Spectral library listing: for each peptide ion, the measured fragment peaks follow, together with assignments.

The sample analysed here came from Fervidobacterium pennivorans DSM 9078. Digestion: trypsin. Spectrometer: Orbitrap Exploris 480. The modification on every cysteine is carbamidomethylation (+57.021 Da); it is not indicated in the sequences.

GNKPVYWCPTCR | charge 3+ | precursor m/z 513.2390
127.050/0.017,
129.102/0.174,
130.065/0.220,
132.081/0.031,
133.043/0.263 immonium C(cam),
133.061/0.030,
136.076/0.229 immonium Y,
155.045/0.020 b2-NH3,
159.091/0.460 immonium W,
169.133/0.074 PV-CO internal,
170.060/0.028,
171.113/0.017,
172.072/0.020 b2,
175.118/0.081 y1,
181.096/0.016,
187.087/0.072,
191.082/0.024,
197.128/0.083 PV internal,
204.113/0.026,
226.118/0.049,
226.547/0.143,
249.159/0.018,
255.144/0.017,
267.128/0.138 y4^2,
282.156/0.026 b3-H2O,
283.138/0.038 b3-NH3,
300.167/0.029 b3,
302.096/0.017,
318.122/0.037 y2-NH3,
322.155/0.022 YW-CO internal,
335.149/0.039 y2,
338.139/0.025 y5-H2O^2,
341.128/0.027,
350.148/0.038 YW internal,
360.191/0.082 PVY internal,
409.223/0.020,
419.168/0.019 y3-NH3,
436.197/0.116 y3,
442.239/0.018,
463.227/0.039,
486.245/0.019,
488.287/0.050 KPVY internal,
489.219/0.017,
496.291/0.047 b5,
515.237/0.061 y4-H2O,
516.225/0.077 y4-NH3,
533.249/1.000 y4,
535.247/0.062,
546.271/0.031 PVYW internal,
573.335/0.036,
631.356/0.019 a6,
637.347/0.021,
641.339/0.018 b6-H2O,
642.322/0.045 b6-NH3,
659.350/0.141 b6,
672.399/0.021,
674.368/0.018,
676.256/0.024 y5-NH3,
693.279/0.238 y5,
751.368/0.023,
828.407/0.017 b7-NH3,
845.434/0.046 b7,
879.359/0.052 y6,
1042.412/0.022
Match probability: 99%

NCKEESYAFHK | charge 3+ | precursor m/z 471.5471
120.081/0.292 immonium F,
129.102/0.942 y1-H2O,
130.086/0.303 y1-NH3,
132.077/0.151,
133.043/0.098 immonium C(cam),
136.076/1.000 immonium Y,
147.113/0.400 y1,
156.077/0.096,
170.092/0.101,
171.076/0.072,
175.119/0.118,
181.061/0.102,
188.104/0.093,
198.088/0.224,
216.098/0.141,
223.107/0.121,
226.120/0.058,
226.154/0.056,
226.553/0.341,
244.165/0.406,
249.124/0.059,
251.642/0.066 y4^2,
262.086/0.056,
262.139/0.166,
266.161/0.212 y2-H2O,
275.081/0.074 b2,
284.171/0.322 y2,
285.137/0.162,
308.655/0.089,
311.171/0.089,
335.147/0.064,
341.695/0.082,
356.171/0.141 AFH internal,
383.214/0.097,
386.150/0.083 b3-NH3,
388.211/0.145,
399.144/0.072,
406.525/0.073,
415.214/0.058,
420.207/0.089,
422.715/0.059,
423.213/0.140,
431.241/0.212 y3,
431.722/0.087,
432.247/0.255,
440.248/0.227,
463.226/0.063,
463.722/0.072,
502.277/0.408 y4,
515.194/0.087 b4-NH3,
545.331/0.147,
560.771/0.055 y9-H2O^2,
569.780/0.164 y9^2,
616.306/0.814,
640.786/0.056 y10-H2O^2,
649.797/0.111 y10^2,
665.339/0.175 y5,
666.353/0.064,
682.393/0.233,
729.397/0.114,
752.375/0.140 y6,
881.414/0.065 y7,
992.450/0.061 y8-H2O,
1010.444/0.100
Match probability: 99%